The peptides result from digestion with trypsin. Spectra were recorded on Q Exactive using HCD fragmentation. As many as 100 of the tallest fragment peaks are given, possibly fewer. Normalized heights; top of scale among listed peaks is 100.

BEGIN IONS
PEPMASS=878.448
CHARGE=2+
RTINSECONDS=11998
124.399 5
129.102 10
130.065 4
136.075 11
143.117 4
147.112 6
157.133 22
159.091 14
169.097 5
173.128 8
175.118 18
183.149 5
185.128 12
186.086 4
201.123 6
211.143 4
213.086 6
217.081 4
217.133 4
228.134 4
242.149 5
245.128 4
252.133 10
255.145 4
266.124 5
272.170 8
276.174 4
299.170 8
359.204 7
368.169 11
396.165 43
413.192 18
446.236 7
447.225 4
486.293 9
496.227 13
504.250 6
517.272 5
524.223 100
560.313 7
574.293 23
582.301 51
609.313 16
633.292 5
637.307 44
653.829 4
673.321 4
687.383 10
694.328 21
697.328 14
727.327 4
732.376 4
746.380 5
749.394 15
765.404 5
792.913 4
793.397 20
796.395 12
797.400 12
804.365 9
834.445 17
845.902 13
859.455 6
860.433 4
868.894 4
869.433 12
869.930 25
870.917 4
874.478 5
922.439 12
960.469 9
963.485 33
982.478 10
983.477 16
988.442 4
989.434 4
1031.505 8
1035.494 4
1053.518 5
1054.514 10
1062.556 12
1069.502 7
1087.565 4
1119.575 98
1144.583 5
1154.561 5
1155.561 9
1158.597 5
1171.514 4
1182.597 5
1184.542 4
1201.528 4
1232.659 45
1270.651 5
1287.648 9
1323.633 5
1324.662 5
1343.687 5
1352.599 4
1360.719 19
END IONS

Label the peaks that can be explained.
mz,ion
175.118,y1 +R
272.170,y2 +P
359.204,y3 +S
446.236,y4 +S
517.272,y5 +A
574.293,y6 +G
687.383,y7 +L
834.445,y8 +F
963.485,y9 +E
1062.556,y10 +V
1119.575,y11 +G
1232.659,y12 +I
1360.719,y13 +Q
749.394,y14++ +H
396.165,b3 +(-17.03)-QFH
524.223,b4 +Q
637.307,b5 +I
694.328,b6 +G
793.397,b7 +V
922.439,b8 +E
1069.502,b9 +F
1182.597,b10 +L
255.145,y2-NH3
1343.687,y13-NH3
368.169,a3
496.227,a4
609.313,a5
765.404,a7
869.433,parent-H2O++
869.930,parent-NH3++
242.149,QI internal
266.124,HQ internal
299.170,QIG internal
413.192,FHQ internal
447.225,EFLG internal

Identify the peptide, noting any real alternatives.
(-17.03)-QFHQIGVEFLGASSPR
Probability: 90%

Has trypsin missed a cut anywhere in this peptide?
None present.

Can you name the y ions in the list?
y1, y2, y3, y4, y5, y6, y7, y8, y9, y10, y11, y12, y13 and y14.

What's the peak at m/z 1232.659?
Assignment for m/z 1232.659: y12, i.e. the last 12 residues (IGVEFLGASSPR), charge 1+.